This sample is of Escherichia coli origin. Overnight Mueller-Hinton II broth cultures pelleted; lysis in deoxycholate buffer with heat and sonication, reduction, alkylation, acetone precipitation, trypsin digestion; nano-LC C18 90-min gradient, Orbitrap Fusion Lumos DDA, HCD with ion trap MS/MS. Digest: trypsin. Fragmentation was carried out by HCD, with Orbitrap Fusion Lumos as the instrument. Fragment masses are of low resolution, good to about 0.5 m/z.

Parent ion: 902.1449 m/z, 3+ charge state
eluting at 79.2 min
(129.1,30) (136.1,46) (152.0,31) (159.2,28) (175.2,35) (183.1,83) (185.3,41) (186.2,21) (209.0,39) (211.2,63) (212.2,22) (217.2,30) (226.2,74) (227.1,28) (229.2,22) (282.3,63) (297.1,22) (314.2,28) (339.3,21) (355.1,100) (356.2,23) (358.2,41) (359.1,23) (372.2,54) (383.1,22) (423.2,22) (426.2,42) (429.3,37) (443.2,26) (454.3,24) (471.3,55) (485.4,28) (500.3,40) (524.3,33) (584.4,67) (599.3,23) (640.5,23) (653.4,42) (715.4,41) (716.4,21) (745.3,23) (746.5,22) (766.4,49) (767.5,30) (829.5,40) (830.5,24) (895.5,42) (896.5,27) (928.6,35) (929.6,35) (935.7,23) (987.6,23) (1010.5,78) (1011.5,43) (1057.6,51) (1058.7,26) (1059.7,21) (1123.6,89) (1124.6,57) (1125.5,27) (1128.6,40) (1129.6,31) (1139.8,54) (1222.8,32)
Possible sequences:
1. SEPLPLAFAVQDGASYAGAILKDELK picked at isotope +1 - 45%
2. SEPLPLAFAVQ[Deamidated]DGASYAGAILKDELK - 15%
Measured neutral mass: 2703.413 Da (M+1 peak)
Fragment annotation for the first candidate:
129.1 y1-H2O+
136.1 Imm-Y
217.2 b2+
314.2 b3+
524.3 b5+
745.3 y6+
929.6 y8+
1057.6 y10+
1058.7 y10+ isotope
1222.8 b24++